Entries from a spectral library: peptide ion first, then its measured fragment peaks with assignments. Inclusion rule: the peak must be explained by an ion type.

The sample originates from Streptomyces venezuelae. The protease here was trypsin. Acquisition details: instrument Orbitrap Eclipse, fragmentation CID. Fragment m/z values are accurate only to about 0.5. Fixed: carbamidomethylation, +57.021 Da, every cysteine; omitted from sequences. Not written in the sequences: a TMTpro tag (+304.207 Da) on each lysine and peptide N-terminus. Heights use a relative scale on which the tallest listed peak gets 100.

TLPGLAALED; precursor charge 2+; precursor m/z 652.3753
[
245.13;19% [y2-H2O]
263.14;25% [y2]
376.22;27% [y3]
429.32;31% [y4-H2O]
447.28;22% [y4]
518.37;23% [y5]
519.45;81% [b2]
643.43;11% [prec-H2O++]
767.50;5% [y8-H2O]
785.50;69% [y8]
786.56;38% [b5]
857.65;56% [b6]
928.69;86% [b7]
1041.80;100% [b8]
]
Chance of being right: 99%

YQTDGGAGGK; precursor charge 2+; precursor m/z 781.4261
[
440.29;4% [a1]
451.38;3% [y1]
468.31;18% [b1]
508.39;5% [y2]
565.43;11% [y3]
568.41;1% [a2]
596.38;14% [b2]
636.46;5% [y4]
669.43;1% [a3]
693.57;6% [y5]
697.46;16% [b3]
750.55;100% [y6]
751.50;5% [y6 isotope]
772.63;37% [prec-H2O++]
794.46;1% [b4-H2O]
812.49;89% [b4]
813.41;5% [b4 isotope]
847.54;1% [y7-H2O]
865.58;22% [y7]
866.49;2% [y7 isotope]
869.48;5% [b5]
926.52;5% [b6]
966.58;17% [y8]
997.58;11% [b7]
1054.60;5% [b8]
1076.68;3% [y9-H2O]
1077.62;7% [y9-NH3]
1094.72;18% [y9]
1111.65;5% [b9]
]
Chance of being right: 99%

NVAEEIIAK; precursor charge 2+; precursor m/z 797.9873
[
419.29;15% [b1]
451.35;42% [y1]
518.42;20% [b2]
522.43;55% [y2]
589.50;15% [b3]
635.53;38% [y3]
718.43;21% [b4]
748.59;27% [y4]
789.15;100% [prec-H2O++]
847.54;36% [b5]
877.72;19% [y5]
960.63;49% [b6]
1006.72;24% [y6]
1073.79;68% [b7]
1074.65;13% [b7 isotope]
1077.75;30% [y7]
1144.73;40% [b8]
1176.85;12% [y8]
]
Chance of being right: 99%

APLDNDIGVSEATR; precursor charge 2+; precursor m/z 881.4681
[
348.24;7% [a1]
376.29;28% [b1]
377.27;7% [b1 isotope]
563.26;6% [y5]
586.45;3% [b3]
701.50;31% [b4]
702.53;18% [b4 isotope]
719.50;5% [y7]
832.50;35% [y8]
930.59;21% [b6]
1061.61;25% [y10]
1176.55;4% [y11]
1386.81;30% [y13]
1387.82;100% [a11]
]
Chance of being right: 99%